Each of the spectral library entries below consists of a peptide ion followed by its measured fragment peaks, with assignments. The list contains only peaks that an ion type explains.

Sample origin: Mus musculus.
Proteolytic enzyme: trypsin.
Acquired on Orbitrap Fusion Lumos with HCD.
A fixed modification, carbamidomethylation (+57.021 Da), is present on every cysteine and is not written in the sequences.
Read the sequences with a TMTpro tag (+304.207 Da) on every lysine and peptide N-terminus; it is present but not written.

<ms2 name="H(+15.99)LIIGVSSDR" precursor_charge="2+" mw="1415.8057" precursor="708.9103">
<mz_array>110.071 112.087 157.108 158.092 175.119 272.089 273.120 290.099 290.146 305.215 360.151 377.178 427.775 447.183 458.270 464.211 543.357 563.280 571.353 603.274 620.301 656.442 684.438 699.906 716.360 733.386 769.526 797.522 846.472 854.541 925.616 953.611 959.553 1022.633 1040.645 1242.696</mz_array>
<intensity_array>4 4 3 9 100 3 11 3 5 9 9 5 10 11 14 11 8 4 9 8 21 22 41 24 4 15 16 39 13 25 9 25 15 5 6 30</intensity_array>
<assignment>"immonium H" "immonium R-NH3" "y1-H2O" "y1-NH3" "y1" "int(SSD-H2O)" "y2-NH3" "int(SSD)" "y2" "cleaved tag" "y3-NH3" "y3" "b5^2+" "y4-NH3" "b1" "y4" "a2" "y5" "b2" "y6-NH3" "y6" "a3" "b3" "precursor-H2O^2+" "y7-NH3" "y7" "a4" "b4" "y8" "b5" "a6" "b6" "y9" "b7-H2O" "b7" "b9"</assignment>
</ms2>
Confidence in the match: 90%

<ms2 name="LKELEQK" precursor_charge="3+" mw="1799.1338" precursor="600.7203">
<mz_array>305.215 390.304 418.299 425.803 451.321 490.327 546.869 562.352 579.379 594.718 611.390 675.423 690.411 691.930 708.423 804.484 821.511 822.607 950.548 979.645 1092.733 1221.770</mz_array>
<intensity_array>40 18 40 12 61 40 21 12 36 15 33 21 8 38 29 5 100 5 17 9 5 12</intensity_array>
<assignment>"cleaved tag" "a1" "b1" "b2^2+" "y1" "b3^2+" "b4^2+" "y2-NH3" "y2" "precursor-H2O^3+" "b5^2+" "b6^2+" "y3-H2O" "y6^2+" "y3" "y4-NH3" "y4" "a2" "y5" "b3" "b4" "b5"</assignment>
</ms2>
Confidence in the match: 95%